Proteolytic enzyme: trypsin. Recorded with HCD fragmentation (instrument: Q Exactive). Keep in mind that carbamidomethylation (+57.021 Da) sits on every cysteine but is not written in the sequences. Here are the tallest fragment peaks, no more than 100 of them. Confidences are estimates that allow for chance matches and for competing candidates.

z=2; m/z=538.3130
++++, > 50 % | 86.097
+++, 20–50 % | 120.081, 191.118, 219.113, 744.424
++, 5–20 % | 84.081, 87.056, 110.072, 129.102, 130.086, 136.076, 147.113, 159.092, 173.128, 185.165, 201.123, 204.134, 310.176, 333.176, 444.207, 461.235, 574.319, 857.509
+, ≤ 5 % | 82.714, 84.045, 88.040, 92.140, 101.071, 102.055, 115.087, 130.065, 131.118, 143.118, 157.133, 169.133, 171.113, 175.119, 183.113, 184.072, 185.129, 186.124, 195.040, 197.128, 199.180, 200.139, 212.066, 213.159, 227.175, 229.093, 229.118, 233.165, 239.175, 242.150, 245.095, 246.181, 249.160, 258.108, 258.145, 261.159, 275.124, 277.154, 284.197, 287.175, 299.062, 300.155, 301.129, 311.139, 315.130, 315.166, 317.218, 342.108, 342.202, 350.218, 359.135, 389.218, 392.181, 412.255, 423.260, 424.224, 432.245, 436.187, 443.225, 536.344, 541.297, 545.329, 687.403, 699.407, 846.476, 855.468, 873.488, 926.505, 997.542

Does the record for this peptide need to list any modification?
The answer is no.

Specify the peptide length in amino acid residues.
Residues: 10.

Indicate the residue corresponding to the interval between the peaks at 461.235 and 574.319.
gap=113.084; residue=leucine or isoleucine (L/I); residue mass=113.084

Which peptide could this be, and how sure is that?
{"AFIGLIQEGK": 0.99}

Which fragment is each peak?
147.113: y_1; 204.134: y_2; 333.176: y_3; 461.235: y_4; 574.319: y_5; 687.403: y_6; 744.424: y_7; 857.509: y_8; 219.113: b_2; 389.218: b_4; 129.102: y_1-H2O; 130.086: y_1-NH3; 186.124: y_2-H2O; 315.166: y_3-H2O; 443.225: y_4-H2O; 444.207: y_4-NH3; 855.468: b_8-NH3; 191.118: a_2; 143.118: int. IG-CO; 171.113: int. IG; 199.180: int. LI-CO; 227.175: int. LI; 233.165: int. FI-CO; 242.150: int. IQ; 258.108: int. QE; 261.159: int. FI; 284.197: int. IGL; 315.130: int. QEG; 412.255: int. GLIQ; 84.045: E-H2O immonium; 84.081: K-NH3 immonium; 86.097: L/I immonium; 101.071: Q immonium; 102.055: E immonium; 120.081: F immonium

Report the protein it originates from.
Glutamate synthase (NADPH), homotetrameric (gltA, B5Y9V0, Coprothermobacter proteolyticus), residues 60 to 69.

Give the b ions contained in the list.
b2 and b4.

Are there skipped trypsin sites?
No.

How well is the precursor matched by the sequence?
Using the theoretical m/z of 538.3109, one obtains an error of +3.8 ppm.